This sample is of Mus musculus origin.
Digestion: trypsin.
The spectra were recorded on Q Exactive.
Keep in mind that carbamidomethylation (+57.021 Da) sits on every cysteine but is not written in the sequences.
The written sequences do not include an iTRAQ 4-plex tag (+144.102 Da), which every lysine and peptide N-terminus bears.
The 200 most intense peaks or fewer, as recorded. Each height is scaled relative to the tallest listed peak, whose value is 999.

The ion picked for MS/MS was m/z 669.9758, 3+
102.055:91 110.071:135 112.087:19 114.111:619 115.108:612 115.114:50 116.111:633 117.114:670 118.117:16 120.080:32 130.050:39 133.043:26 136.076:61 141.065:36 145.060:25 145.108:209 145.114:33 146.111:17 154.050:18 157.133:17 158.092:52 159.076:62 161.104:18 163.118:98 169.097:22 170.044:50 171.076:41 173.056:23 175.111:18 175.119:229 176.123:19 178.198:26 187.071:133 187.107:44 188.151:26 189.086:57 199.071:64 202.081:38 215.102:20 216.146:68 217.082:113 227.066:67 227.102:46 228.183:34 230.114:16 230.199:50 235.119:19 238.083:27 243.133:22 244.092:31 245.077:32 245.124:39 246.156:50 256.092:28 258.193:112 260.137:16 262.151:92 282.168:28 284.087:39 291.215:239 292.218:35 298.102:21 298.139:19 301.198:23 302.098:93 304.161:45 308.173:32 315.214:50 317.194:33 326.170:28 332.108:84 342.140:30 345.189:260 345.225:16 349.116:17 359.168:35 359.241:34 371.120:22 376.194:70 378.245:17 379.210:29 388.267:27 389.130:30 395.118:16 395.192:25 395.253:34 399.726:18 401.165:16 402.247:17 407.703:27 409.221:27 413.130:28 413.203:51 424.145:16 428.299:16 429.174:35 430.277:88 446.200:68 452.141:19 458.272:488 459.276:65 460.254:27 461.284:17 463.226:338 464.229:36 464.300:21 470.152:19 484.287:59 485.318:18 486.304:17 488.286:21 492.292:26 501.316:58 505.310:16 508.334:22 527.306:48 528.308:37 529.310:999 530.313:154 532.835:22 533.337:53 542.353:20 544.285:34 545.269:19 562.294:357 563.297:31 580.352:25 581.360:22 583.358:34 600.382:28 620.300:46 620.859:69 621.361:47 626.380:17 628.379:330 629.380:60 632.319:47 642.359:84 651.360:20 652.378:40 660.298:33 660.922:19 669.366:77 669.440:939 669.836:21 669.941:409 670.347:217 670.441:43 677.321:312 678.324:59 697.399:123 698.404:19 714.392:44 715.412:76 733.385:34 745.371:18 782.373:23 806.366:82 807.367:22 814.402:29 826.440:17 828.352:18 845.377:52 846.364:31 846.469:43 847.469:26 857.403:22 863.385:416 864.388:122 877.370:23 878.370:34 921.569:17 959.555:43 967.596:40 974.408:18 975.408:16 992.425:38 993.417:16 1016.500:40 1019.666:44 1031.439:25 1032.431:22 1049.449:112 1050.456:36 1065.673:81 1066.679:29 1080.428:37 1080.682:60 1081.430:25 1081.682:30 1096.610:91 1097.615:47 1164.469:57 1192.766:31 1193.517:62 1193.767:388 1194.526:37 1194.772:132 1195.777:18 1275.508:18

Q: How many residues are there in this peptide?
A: Peptide length = 18 residues.

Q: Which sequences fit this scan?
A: AELAVSEDGEGEDVSNSR, 0.99

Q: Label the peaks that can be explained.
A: 102.055 = E immonium; 112.087 = R-NH3 immonium; 114.111 = reporter ion; 115.108 = reporter ion; 115.114 = reporter ion; 116.111 = reporter ion; 117.114 = reporter ion; 118.117 = reporter ion iso1; 145.060 = DG-CO internal; 145.108 = intact tag; 146.111 = intact tag iso1; 158.092 = y1-NH3; 159.076 = GE-CO internal; 169.097 = VS-H2O internal; 173.056 = DG internal; 175.119 = y1; 176.123 = y1 iso1; 187.071 = GE internal; 187.107 = VS internal; 188.151 = a1; 189.086 = SE-CO internal; 199.071 = SE-H2O internal; 202.081 = SN internal; 215.102 = DV internal; 216.146 = b1; 217.082 = SE internal; 227.066 = ED-H2O internal; 243.133 = EL internal; 244.092 = GEG internal; 245.077 = ED internal; 245.124 = y2-NH3; 262.151 = y2; 284.087 = EDG-H2O internal; 302.098 = EDG internal; 317.194 = a2; 332.108 = SED internal; 345.189 = b2; 359.168 = y3-NH3; 376.194 = y3; 389.130 = SEDG internal; 401.165 = GEDV internal; 430.277 = a3; 446.200 = y4-NH3; 458.272 = b3; 459.276 = b3 iso1; 463.226 = y4; 464.229 = y4 iso1; 501.316 = a4; 529.310 = b4; 530.313 = b4 iso1; 544.285 = y5-H2O; 545.269 = y5-NH3; 562.294 = y5; 563.297 = y5 iso1; 600.382 = a5; 628.379 = b5; 629.380 = b5 iso1; 660.298 = y6-NH3; 677.321 = y6; 678.324 = y6 iso1; 697.399 = b6-H2O; 698.404 = b6-H2O iso1; 715.412 = b6; 806.366 = y7; 807.367 = y7 iso1; 826.440 = b7-H2O; 845.377 = y8-H2O; 846.364 = y8-NH3; 863.385 = y8; 864.388 = y8 iso1; 974.408 = y9-H2O; 975.408 = y9-H2O iso1; 992.425 = y9; 1016.500 = b9; 1031.439 = y10-H2O; 1049.449 = y10; 1050.456 = y10 iso1; 1164.469 = y11; 1275.508 = y12-H2O